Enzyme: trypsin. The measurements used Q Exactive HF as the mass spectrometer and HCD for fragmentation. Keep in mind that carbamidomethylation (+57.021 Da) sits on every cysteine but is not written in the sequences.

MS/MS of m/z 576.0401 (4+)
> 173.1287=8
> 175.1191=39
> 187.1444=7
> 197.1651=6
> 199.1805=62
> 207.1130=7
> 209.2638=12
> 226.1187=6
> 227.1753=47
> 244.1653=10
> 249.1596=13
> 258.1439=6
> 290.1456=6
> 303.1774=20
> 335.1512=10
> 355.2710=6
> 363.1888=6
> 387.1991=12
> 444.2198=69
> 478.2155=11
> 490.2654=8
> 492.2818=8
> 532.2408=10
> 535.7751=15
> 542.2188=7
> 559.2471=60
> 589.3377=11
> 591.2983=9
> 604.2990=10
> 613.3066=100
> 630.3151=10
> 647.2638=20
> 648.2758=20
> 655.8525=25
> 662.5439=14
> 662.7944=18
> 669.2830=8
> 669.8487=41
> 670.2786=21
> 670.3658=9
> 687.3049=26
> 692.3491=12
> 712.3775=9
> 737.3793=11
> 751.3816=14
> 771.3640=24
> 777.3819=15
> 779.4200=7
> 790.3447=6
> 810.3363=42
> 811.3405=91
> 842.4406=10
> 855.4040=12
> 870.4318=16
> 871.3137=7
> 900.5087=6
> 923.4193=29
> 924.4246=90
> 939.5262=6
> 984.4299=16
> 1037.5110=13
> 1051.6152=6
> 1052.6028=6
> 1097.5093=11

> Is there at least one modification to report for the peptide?
Yes (deamidation on N16).

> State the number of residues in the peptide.
A total of 20 residues.

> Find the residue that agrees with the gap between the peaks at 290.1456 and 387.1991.
The residue mass of proline (P) is 97.0528, which matches the gap of 97.0535.

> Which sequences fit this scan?
KLISVDTEHSDIYLQN[Deamidated]GPDR
Reliability: 0.99

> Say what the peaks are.
175.12 [y1+], 290.15 [y2+], 335.15 [y6-H2O++], 355.27 [b3+], 387.20 [y3+], 444.22 [y4+], 542.22 [y5-NH3+], 559.25 [y5+], 604.30 [b11-H2O++], 613.31 [b11++], 669.85 [b12++], 670.28 [y6-NH3+], 687.30 [y6+], 751.38 [b13++]

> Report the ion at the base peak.
The peak at m/z 613.3066 comes from b11++, that is, the first 11 residues (KLISVDTEHSD), charge 2+.